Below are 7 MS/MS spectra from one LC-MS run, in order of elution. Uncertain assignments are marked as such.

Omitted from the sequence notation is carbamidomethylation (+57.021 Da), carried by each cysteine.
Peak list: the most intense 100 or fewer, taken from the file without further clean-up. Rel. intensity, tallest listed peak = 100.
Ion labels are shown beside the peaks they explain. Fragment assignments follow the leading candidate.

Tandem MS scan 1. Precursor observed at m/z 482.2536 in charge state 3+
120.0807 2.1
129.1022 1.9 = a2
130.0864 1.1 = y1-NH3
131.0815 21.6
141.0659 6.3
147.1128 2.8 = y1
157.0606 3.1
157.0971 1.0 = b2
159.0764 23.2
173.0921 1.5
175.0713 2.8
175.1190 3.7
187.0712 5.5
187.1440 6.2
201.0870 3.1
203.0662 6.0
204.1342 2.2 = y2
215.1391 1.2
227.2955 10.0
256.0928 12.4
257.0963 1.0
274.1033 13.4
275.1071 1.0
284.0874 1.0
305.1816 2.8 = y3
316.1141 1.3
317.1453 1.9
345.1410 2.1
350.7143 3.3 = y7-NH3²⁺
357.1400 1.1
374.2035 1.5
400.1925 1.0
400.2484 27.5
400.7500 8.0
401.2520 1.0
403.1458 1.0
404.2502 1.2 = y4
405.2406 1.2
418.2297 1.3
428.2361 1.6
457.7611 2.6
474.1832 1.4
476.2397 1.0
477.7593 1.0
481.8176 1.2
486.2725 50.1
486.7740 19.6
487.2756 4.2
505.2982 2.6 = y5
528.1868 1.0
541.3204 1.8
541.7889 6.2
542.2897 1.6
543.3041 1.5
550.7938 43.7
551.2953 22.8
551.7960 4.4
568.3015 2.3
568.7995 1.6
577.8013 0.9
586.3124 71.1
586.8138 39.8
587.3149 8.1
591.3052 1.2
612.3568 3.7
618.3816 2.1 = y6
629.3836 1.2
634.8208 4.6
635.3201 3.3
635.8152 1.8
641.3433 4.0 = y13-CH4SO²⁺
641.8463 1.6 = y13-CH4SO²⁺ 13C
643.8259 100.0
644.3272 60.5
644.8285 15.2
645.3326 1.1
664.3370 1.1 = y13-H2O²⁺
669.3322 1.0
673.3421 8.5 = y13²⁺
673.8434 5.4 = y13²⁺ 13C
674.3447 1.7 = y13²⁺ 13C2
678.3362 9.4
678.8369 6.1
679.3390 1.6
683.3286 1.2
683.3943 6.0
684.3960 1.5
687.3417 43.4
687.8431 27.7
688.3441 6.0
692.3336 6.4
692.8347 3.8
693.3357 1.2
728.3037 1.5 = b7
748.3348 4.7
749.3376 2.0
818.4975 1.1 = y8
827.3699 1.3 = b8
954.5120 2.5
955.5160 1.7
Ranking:
  VGGM[Oxidation]HETVLTVTGK (90%)
Cleavages seen: 10 of 13 | Order not shown by the fragments: G3-E6

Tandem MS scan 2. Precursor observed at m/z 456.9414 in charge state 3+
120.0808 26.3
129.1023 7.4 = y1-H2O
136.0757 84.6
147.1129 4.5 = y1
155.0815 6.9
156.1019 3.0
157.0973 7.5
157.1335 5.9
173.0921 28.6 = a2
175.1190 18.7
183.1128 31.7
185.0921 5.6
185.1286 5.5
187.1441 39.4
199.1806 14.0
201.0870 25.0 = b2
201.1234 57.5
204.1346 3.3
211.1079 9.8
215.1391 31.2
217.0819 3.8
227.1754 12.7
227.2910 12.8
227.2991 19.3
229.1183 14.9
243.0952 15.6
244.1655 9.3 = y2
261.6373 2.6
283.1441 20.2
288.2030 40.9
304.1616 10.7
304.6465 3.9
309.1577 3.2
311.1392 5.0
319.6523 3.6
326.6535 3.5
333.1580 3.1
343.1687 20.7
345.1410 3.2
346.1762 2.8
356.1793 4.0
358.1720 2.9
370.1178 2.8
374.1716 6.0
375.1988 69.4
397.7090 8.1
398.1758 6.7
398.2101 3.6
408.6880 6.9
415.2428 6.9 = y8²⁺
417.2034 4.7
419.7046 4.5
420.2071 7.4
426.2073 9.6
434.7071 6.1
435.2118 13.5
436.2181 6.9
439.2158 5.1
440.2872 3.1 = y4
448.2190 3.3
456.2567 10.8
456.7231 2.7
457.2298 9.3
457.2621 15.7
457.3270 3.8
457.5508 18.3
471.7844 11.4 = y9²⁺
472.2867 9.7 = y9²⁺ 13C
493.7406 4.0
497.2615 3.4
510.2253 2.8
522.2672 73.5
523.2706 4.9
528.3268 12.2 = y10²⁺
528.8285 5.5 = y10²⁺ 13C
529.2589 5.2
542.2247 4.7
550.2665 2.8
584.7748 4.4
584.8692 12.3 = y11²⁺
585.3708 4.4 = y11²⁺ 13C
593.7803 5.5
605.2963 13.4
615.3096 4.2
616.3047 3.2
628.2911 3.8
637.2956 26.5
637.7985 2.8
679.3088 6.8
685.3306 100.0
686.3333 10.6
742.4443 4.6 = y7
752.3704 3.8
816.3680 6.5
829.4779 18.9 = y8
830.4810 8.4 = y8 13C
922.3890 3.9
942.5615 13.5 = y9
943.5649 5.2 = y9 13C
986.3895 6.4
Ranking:
  AEILLSSSKPVPK (90%)
Cleavages seen: 8 of 12 | Order not shown by the fragments: A1-E2, S7-K9, P10-V11

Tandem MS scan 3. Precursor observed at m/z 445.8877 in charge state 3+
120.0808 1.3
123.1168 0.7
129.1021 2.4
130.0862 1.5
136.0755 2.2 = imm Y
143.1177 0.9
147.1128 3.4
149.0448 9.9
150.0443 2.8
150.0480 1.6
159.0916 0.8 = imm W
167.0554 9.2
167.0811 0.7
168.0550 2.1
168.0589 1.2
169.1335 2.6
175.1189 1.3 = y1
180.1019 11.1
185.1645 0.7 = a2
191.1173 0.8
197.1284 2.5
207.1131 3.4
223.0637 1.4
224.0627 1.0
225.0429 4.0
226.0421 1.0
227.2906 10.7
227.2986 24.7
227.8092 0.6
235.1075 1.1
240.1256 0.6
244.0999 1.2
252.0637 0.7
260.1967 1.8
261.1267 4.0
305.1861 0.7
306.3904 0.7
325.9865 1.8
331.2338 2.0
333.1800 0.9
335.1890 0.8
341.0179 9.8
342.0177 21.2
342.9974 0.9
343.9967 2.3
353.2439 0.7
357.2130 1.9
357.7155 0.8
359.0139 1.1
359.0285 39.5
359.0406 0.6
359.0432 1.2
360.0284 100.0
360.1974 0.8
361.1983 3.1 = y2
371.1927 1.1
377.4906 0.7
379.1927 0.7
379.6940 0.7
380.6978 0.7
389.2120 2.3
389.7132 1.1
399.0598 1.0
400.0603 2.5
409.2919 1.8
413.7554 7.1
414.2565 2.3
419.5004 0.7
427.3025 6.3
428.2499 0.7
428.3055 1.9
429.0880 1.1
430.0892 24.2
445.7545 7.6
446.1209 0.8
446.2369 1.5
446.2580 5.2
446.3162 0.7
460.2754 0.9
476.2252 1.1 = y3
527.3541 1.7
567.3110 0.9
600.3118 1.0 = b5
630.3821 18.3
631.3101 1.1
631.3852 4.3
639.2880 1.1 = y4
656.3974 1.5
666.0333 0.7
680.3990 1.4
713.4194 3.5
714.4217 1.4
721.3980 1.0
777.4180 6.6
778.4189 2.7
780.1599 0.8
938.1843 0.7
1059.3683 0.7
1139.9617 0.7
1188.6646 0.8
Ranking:
  LVHSYPYDWR (70%)

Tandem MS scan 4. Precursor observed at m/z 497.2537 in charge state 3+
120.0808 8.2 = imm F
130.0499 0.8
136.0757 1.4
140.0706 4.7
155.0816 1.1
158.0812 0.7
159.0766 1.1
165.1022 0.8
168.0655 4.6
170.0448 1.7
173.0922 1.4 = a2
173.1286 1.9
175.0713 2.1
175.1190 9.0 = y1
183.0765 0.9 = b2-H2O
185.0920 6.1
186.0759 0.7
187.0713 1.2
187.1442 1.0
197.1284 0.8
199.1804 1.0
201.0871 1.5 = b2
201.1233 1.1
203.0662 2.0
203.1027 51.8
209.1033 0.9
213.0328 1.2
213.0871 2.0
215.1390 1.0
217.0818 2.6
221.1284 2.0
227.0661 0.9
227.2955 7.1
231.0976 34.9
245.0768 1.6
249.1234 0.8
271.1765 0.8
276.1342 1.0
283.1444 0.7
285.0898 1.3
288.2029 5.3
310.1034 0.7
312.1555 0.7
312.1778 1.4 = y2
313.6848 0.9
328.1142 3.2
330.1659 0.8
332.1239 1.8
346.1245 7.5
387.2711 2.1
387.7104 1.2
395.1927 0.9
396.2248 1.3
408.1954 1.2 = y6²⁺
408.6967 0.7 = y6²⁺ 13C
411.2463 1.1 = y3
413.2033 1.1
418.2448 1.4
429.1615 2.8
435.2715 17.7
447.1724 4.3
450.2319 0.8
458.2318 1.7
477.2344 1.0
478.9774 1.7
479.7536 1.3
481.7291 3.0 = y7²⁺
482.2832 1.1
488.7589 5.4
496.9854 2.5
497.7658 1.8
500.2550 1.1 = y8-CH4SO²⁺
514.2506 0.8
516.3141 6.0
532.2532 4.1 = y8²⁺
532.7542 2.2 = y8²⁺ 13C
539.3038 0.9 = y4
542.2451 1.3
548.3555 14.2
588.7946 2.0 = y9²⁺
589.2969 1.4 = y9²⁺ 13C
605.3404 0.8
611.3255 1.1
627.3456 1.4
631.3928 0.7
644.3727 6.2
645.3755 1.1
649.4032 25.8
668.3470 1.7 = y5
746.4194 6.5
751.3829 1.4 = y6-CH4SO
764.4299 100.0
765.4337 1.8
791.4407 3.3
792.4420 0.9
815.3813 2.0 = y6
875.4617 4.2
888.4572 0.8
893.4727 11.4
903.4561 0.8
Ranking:
  EALLTFM[Oxidation]EQVHR (90%)
Cleavages seen: 10 of 11 | Order not shown by the fragments: E1-A2
Likely interfering peptide: TEDTIFLR, charge 2, m/z 497.76; its peaks: b2 231.0976, y2 288.2029, b3 346.1245, y3 435.2715, b4 447.1724, y4 548.3555, y5 649.4032, y6 764.4299, y7 893.4727

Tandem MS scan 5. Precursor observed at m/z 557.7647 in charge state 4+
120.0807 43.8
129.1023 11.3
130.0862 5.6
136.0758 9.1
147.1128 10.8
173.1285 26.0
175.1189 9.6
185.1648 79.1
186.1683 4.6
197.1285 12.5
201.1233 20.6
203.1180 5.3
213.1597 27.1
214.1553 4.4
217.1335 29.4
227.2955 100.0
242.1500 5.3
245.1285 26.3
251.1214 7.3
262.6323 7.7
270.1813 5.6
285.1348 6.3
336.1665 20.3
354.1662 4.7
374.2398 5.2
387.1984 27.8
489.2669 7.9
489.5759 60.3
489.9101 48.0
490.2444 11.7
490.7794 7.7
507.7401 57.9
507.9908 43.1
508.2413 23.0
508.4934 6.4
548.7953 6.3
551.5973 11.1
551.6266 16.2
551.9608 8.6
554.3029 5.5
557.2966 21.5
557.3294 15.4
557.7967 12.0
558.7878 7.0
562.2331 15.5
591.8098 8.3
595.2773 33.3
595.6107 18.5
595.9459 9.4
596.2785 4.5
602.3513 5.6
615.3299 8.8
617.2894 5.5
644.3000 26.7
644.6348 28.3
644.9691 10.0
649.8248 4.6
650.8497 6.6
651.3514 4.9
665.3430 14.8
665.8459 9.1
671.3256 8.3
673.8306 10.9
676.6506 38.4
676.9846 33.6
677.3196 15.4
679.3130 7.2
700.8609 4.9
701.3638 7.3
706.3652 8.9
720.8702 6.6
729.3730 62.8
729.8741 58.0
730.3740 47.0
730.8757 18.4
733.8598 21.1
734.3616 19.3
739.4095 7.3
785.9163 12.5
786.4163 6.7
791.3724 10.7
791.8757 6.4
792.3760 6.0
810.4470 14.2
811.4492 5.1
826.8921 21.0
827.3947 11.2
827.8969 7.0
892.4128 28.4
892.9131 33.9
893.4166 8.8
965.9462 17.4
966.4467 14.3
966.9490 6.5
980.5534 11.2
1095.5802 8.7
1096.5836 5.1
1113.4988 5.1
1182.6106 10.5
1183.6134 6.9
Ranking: unknown

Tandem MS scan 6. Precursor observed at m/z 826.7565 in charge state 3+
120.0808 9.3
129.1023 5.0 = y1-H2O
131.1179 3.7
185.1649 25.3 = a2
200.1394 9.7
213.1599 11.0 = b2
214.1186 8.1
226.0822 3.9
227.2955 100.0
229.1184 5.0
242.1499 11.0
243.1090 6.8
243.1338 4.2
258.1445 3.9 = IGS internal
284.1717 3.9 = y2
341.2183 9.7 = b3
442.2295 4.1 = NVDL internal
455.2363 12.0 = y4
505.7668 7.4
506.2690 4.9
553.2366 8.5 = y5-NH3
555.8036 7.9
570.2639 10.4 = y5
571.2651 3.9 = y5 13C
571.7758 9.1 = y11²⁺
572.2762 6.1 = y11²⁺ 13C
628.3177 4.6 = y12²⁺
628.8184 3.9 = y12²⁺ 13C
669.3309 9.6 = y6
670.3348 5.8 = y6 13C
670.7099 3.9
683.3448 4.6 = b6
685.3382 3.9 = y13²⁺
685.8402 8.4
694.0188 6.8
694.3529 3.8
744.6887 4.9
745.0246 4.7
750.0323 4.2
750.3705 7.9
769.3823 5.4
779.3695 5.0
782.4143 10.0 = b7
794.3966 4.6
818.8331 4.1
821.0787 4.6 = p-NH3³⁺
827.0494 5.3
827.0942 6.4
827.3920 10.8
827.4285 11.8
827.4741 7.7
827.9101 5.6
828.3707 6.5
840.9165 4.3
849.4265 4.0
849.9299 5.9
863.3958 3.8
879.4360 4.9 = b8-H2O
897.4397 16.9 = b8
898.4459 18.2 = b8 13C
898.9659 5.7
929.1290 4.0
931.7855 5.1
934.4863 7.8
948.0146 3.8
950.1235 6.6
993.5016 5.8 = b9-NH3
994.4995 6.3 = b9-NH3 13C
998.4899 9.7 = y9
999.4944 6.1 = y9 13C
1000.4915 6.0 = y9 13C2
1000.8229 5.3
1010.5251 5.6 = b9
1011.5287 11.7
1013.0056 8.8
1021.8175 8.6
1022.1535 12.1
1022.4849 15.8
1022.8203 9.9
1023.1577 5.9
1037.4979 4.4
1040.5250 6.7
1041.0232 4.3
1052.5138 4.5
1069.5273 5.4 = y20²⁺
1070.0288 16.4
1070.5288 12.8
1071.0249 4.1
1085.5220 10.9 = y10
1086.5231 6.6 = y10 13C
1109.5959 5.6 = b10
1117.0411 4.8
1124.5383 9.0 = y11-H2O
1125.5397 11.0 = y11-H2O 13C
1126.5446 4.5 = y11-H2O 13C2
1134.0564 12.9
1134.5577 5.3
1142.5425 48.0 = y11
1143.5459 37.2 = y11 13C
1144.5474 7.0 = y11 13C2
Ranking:
  VLQNNNVDLVNIGSTDIVDGNHK (99%)
Cleavages seen: 15 of 22 | Order not shown by the fragments: V1-L2, T15-I17, G20-N21, H22-K23

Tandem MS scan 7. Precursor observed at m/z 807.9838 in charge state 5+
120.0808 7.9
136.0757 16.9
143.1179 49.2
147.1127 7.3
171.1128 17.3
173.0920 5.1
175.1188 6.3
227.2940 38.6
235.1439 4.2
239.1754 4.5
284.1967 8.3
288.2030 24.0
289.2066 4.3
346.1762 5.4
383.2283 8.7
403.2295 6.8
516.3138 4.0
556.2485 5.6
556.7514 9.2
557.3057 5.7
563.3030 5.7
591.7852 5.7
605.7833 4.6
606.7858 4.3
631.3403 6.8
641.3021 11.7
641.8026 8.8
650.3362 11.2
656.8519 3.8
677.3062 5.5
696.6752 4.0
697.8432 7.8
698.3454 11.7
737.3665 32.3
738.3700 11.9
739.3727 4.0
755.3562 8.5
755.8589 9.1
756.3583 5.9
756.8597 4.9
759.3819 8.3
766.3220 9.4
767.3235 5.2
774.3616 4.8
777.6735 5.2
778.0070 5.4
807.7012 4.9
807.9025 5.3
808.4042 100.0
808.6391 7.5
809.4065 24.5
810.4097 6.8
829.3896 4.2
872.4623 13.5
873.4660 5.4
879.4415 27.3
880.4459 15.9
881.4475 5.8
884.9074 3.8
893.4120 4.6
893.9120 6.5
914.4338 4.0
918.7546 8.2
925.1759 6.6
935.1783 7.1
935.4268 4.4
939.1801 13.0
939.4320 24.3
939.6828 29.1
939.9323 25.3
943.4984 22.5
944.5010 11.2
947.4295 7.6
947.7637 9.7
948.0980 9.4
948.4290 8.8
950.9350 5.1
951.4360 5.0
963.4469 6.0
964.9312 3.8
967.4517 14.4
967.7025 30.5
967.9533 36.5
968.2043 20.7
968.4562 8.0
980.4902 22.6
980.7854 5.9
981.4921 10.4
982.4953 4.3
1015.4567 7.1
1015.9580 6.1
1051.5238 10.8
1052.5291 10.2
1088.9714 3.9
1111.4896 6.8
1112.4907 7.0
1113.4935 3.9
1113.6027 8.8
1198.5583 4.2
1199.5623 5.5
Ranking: unassigned

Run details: The specimen is from Homo sapiens. The digest was prepared with trypsin. Fragmentation by HCD; spectra measured on Orbitrap Exploris 480.